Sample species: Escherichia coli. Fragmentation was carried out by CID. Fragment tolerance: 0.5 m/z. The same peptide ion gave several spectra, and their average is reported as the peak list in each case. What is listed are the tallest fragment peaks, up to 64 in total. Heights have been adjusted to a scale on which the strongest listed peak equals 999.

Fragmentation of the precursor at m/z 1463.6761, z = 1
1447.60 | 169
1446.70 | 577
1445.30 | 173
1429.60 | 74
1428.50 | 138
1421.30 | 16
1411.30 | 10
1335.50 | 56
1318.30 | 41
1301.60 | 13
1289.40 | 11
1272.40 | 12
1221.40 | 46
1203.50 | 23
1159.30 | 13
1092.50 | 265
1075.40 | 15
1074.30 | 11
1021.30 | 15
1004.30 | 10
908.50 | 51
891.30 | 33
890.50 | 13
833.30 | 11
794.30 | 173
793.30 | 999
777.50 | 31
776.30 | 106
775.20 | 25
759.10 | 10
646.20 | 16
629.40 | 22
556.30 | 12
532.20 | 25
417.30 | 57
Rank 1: GANEAIDFNDELR, almost certain
Modifications: none; Protein match: Lysine--tRNA ligase, heat inducible (lysU, P0A8N5); Position in protein: 8-20; Residues the ladder does not order: G1-A2, A5-D7, F8-N9, D10-R13
Peak labels: 532.20: y4 | 776.30: y6-NH3 | 793.30: y6 | 794.30: y6 isotope | 1092.50: y9 | 1221.40: y10 | 1335.50: y11 | 1446.70: precursor-NH3